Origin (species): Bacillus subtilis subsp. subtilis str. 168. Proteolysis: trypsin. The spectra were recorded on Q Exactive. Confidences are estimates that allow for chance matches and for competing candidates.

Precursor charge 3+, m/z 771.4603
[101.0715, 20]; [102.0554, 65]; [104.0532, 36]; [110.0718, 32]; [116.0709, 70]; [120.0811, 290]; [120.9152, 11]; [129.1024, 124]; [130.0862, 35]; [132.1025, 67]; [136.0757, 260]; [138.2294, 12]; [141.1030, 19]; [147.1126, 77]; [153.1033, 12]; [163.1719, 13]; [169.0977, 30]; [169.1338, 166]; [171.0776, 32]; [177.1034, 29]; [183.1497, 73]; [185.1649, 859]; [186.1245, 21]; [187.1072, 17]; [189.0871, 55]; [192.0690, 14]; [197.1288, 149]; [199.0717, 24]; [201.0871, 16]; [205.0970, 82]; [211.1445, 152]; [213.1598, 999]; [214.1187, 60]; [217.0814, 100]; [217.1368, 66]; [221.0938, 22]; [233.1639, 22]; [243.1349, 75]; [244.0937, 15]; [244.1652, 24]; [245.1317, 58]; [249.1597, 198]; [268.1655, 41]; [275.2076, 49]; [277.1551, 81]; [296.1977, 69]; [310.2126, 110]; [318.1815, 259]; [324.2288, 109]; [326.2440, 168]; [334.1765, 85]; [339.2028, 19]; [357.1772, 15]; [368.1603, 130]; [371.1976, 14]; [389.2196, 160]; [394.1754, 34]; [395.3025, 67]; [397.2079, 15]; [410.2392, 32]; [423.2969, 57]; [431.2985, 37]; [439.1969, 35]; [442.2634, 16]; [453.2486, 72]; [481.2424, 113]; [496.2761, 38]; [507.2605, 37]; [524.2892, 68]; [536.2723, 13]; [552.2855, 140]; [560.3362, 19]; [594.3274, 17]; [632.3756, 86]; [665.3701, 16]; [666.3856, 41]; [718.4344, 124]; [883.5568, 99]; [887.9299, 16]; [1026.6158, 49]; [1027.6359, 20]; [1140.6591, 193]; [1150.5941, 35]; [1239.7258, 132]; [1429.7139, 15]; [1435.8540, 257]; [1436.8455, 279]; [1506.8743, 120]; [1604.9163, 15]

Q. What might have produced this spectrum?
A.
  LVIYGFLAPVVNE(me)LPIEGVKK (90%)

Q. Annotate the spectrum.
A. imm(E) (102.0554), imm(F) (120.0811), y1-H2O (129.1024), y1-NH3 (130.0862), imm(Y) (136.0757), internal AP-CO (141.1030), y1 (147.1126), internal AP (169.0977), internal PV-CO (169.1338), internal GF-CO (177.1034), internal LP-CO (183.1497), a2 (185.1649), internal VN-CO (186.1245), internal PV (197.1288), internal GF (205.0970), internal LP (211.1445), b2 (213.1598), internal VN (214.1187), internal YG (221.0938), internal IE (243.1349), internal IY-CO (249.1597), internal APV (268.1655), y2 (275.2076), internal IY (277.1551), internal PVV (296.1977), internal GFL (318.1815), internal LPI (324.2288), b3 (326.2440), internal IYG (334.1765), internal VNE(me) (357.1772), internal YGF (368.1603), internal GFLA (389.2196), internal PIEG (397.2079), internal PVVN (410.2392), y4 (431.2985), internal IYGF (481.2424), internal PIEGV (496.2761), y5 (560.3362), internal PVVNE(me)L (666.3856), y13++ (718.4344), y8 (883.5568), y9 (1026.6158), y10 (1140.6591), y11 (1239.7258), y13 (1435.8540), y13 isotope (1436.8455), y14 (1506.8743)

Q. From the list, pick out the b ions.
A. b2 and b3.

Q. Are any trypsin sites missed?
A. Missed cleavages: 1; C-terminal to K20.